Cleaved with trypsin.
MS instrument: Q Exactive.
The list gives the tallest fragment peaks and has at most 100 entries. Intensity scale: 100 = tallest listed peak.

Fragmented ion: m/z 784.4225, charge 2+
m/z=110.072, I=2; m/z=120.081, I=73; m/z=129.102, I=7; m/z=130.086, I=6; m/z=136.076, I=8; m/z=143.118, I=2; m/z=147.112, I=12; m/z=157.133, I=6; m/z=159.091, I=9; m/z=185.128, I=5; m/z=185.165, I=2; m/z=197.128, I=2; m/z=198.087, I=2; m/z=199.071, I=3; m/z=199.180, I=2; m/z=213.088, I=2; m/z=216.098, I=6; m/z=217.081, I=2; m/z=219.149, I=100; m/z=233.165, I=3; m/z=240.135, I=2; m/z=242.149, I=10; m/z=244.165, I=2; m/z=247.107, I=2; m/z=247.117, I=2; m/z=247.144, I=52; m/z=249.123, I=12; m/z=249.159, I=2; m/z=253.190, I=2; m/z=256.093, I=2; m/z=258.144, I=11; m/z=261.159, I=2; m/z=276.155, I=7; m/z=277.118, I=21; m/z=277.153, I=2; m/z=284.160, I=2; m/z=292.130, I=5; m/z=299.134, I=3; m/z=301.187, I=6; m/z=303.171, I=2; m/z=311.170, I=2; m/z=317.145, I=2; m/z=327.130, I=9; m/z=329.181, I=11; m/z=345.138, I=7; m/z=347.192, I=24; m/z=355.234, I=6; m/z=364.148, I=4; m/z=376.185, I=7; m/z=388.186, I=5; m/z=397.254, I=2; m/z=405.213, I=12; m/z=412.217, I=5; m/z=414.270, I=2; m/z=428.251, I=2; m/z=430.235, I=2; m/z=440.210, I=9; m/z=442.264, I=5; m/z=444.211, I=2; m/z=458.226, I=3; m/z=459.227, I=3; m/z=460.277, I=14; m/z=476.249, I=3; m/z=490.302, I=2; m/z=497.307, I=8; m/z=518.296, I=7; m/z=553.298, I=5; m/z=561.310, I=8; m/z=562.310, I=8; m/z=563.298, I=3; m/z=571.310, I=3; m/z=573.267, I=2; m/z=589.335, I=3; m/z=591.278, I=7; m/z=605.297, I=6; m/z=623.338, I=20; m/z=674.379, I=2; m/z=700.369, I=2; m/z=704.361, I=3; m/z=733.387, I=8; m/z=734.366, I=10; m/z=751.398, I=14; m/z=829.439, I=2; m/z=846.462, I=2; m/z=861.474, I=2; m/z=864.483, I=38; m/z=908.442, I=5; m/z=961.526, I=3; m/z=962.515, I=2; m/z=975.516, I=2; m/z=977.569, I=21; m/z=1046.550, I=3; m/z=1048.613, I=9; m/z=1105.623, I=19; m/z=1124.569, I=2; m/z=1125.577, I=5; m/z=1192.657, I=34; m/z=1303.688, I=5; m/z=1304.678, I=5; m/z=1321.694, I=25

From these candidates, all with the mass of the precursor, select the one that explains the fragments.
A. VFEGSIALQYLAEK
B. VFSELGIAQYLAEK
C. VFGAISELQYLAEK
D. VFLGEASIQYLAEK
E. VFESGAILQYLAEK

VFESGAILQYLAEK (E). The matched b and y ions number 13 for A, 9 for B, 10 for C, 10 for D and 16 for E.

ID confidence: 99%
Labelled peaks: {"120.08": "Imm-F", "129.10": "y1-H2O", "130.09": "y1-NH3", "136.08": "Imm-Y", "147.11": "y1", "157.13": "internal-AI-CO", "185.13": "internal-AI", "198.09": "internal-SGA-H2O", "199.07": "internal-ES-H2O", "216.10": "internal-SGA", "217.08": "internal-ES", "219.15": "a2", "242.15": "internal-LQ", "247.14": "b2", "249.12": "internal-FE-CO", "249.16": "internal-YL-CO", "258.14": "y2-H2O", "276.16": "y2", "277.12": "internal-FE", "277.15": "internal-YL", "292.13": "internal-QY", "329.18": "y3-H2O", "345.14": "internal-ESGA", "347.19": "y3", "355.23": "internal-ILQ", "364.15": "internal-FES", "376.19": "b3", "405.21": "internal-LQY", "442.26": "y4-H2O", "460.28": "y4", "476.25": "internal-QYLA", "518.30": "internal-ILQY", "573.27": "b6-H2O", "591.28": "b6", "623.34": "y5", "704.36": "b7", "733.39": "y6-H2O", "734.37": "y6-NH3", "751.40": "y6", "846.46": "y7-H2O", "864.48": "y7", "977.57": "y8", "1048.61": "y9", "1105.62": "y10", "1192.66": "y11", "1303.69": "y12-H2O", "1304.68": "y12-NH3", "1321.69": "y12"}